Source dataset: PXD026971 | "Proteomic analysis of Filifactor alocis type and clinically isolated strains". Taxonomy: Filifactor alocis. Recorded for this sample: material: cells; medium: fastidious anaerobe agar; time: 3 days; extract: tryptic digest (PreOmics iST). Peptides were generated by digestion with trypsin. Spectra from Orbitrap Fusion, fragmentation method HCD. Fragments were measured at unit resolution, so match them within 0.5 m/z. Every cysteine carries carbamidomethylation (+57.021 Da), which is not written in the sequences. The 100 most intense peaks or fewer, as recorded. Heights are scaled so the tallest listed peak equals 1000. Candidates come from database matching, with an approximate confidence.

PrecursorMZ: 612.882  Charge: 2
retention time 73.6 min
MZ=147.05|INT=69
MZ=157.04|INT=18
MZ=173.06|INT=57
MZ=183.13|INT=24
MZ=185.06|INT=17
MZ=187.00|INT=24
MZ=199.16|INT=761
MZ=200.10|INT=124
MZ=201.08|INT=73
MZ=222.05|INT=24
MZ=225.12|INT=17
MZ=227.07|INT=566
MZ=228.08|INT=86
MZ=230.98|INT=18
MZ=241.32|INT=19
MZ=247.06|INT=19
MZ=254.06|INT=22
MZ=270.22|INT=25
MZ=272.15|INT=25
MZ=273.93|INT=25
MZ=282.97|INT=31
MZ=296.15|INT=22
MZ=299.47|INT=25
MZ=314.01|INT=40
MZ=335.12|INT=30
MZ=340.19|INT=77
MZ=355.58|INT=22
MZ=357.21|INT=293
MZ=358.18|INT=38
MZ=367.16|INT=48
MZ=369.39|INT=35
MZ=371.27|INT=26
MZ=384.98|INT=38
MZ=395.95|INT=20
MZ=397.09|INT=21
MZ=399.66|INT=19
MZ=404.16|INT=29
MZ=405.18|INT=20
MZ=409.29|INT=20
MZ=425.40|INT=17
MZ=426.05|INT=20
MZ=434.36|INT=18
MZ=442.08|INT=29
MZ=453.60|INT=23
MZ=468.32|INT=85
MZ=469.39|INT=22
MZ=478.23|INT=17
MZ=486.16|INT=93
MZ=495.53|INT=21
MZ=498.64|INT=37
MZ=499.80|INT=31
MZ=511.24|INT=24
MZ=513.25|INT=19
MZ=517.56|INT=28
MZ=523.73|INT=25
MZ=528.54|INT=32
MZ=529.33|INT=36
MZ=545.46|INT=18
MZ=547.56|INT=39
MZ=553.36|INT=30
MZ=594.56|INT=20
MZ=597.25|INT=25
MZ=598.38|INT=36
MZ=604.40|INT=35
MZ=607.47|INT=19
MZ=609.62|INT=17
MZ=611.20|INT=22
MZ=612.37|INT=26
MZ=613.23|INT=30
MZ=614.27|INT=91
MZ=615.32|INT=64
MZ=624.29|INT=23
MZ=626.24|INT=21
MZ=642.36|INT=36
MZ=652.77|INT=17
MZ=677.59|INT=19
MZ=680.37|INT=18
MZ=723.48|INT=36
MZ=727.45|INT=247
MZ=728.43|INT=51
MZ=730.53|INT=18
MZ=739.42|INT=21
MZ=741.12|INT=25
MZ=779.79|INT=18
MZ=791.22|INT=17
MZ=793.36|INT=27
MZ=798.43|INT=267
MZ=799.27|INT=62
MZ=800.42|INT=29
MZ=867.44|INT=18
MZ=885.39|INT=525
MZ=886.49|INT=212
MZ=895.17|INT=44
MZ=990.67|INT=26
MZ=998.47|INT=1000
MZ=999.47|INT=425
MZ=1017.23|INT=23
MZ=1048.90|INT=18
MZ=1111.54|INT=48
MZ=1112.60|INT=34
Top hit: IILSALQEPLK, probability 99%
Modified residues: none | Elemental formula: C57H101N13O16 | Calculated monoisotopic mass: 1223.7489 Da | Matched intensity: 67% | Backbone bonds with an ion: 8 of 10 | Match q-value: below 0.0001
What each peak is: y9+ 998.47, a2+ 199.16, b2+ 227.07, y8+ 885.39, y9+ M+1 999.47, y3+ 357.21, y7+ 798.43, y6+ 727.45, y8+ M+1 886.49, y4+ 486.16, y4-H2O+ 468.32, y1+ 147.05, y7+ M+1 799.27, y6+ M+1 728.43, y10+ 1111.54, y3+ M+1 358.18, y10+ M+1 1112.60, y5-NH3+ 597.25, y4-H2O+ M+1 469.39, b7+ 739.42, b4-H2O+ 409.29